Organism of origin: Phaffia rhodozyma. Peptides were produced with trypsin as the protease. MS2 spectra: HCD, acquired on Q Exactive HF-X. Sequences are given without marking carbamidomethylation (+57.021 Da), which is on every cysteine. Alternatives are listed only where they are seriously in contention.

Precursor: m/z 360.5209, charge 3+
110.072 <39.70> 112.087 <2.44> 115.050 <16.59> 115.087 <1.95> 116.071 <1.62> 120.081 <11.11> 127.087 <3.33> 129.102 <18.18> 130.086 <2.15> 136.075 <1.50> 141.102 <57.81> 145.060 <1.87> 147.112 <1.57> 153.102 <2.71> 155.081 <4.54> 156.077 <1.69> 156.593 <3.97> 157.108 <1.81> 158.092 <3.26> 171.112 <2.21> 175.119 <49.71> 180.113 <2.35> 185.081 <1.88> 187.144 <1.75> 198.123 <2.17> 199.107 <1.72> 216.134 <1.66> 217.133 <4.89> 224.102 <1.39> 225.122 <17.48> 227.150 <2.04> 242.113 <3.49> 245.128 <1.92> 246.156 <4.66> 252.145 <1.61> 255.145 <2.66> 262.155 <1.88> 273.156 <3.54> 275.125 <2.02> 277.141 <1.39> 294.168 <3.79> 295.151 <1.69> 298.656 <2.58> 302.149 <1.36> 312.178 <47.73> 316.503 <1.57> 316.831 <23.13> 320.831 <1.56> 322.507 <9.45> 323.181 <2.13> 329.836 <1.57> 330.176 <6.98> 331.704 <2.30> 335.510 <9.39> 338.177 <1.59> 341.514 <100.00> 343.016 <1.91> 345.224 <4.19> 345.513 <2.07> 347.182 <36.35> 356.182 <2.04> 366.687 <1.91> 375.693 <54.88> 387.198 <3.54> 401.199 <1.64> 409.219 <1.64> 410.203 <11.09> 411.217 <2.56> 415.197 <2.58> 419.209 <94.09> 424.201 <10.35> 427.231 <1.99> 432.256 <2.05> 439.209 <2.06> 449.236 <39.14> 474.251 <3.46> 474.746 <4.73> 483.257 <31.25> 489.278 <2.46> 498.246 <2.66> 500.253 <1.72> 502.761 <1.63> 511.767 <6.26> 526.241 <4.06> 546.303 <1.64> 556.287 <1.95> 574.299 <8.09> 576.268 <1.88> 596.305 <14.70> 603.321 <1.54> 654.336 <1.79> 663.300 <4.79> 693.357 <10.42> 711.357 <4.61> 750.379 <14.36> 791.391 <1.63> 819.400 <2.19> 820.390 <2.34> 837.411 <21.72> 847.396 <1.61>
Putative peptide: K(+114.04)SGPFHHR, probability 0.99
Formula: C47H70N18O12 | Calculated mass: 1078.5421 Da | Precursor error: -1.1 ppm | Backbone bonds with an ion: 7 of 7 | Residues whose order the peaks leave open: none
Fragment annotation:
110.072 imm(H)
112.087 imm(R-17)
120.081 imm(F)
127.087 internal GP-28
145.060 internal SG
155.081 internal GP
156.593 y2^2
157.108 y1-18
158.092 y1-17
175.119 y1
217.133 internal PF-28
224.102 internal SGP-18
225.122 y3^2
242.113 internal SGP
245.128 internal PF
275.125 internal HH
294.168 y2-18
295.151 y2-17
298.656 y4^2
302.149 internal GPF
312.178 y2
330.176 b2
347.182 y5^2
375.693 y6^2
387.198 b3
410.203 y7-18^2
419.209 y7^2
439.209 internal GPFH
449.236 y3
596.305 y4
693.357 y5
750.379 y6
819.400 y7-18
820.390 y7-17
837.411 y7